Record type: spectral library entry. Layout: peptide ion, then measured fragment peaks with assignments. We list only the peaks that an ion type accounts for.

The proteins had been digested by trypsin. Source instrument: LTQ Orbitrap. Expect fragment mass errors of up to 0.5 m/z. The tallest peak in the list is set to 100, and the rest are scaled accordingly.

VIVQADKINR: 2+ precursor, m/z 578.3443
BEGIN PEAKS
472.40 [100] y8++
569.68 [53] precursor-H2O++
530.26 [36] y4
716.35 [29] y6
943.43 [22] y8
844.42 [20] y7
645.36 [18] y5
528.94 [16] y9++
531.28 [11] y4 isotope
493.22 [11] b5-H2O
717.39 [11] y6 isotope
626.18 [11] b6
944.41 [10] y8 isotope
422.62 [10] y7++
402.19 [9] y3
845.36 [9] y7 isotope
513.32 [7] y4-NH3
827.34 [6] y7-NH3
289.14 [6] y2
867.45 [6] b8
646.38 [5] y5 isotope
511.14 [5] b5
175.07 [5] y1
END PEAKS
Conf.: 99%

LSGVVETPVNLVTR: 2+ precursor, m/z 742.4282
BEGIN PEAKS
798.45 [100] y7
1028.39 [87] y9
733.47 [86] precursor-H2O++
1127.41 [74] y10
899.43 [70] y8
1128.43 [42] y10 isotope
1029.38 [42] y9 isotope
799.46 [39] y7 isotope
668.12 [35] b7-H2O
686.16 [32] b7
900.42 [31] y8 isotope
456.07 [22] b5
585.28 [21] b6
356.97 [17] b4
329.13 [14] a4
1109.47 [13] b11
669.12 [10] b7-H2O isotope
567.10 [10] b6-H2O
687.29 [10] b7 isotope
375.21 [9] y3
428.00 [8] a5
276.06 [8] y2
602.31 [7] y5
642.26 [7] y12++
457.09 [6] b5 isotope
586.27 [6] b6 isotope
658.15 [5] a7
438.26 [5] b5-H2O
1010.50 [5] y9-H2O
557.09 [4] a6
END PEAKS
Conf.: 99%

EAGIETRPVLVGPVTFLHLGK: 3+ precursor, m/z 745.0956
BEGIN PEAKS
932.36 [100] y17++
1011.65 [83] y9
1068.56 [68] y10
1069.55 [58] y10 isotope
815.61 [58] y7
534.88 [53] y10++
1012.60 [52] y9 isotope
1017.11 [52] y19++
1165.67 [52] b11
584.59 [50] y11++
612.13 [45] b12++
583.61 [39] b11++
1222.72 [38] b12
714.44 [34] y6
1166.80 [29] b11 isotope
816.62 [28] y7 isotope
935.52 [28] b9-H2O
1006.74 [26] b19-H2O++
1066.58 [26] b10
678.76 [25] y19+++
1223.57 [23] b12 isotope
1015.80 [23] b19++
959.23 [23] b18++
603.03 [23] b12-H2O++
641.08 [21] y12++
454.32 [20] y4
567.36 [20] y5
1067.74 [19] b10 isotope
936.59 [18] b9-H2O isotope
867.54 [17] y16++
715.43 [14] y6 isotope
533.92 [12] b10++
729.38 [11] a7
END PEAKS
Conf.: 99%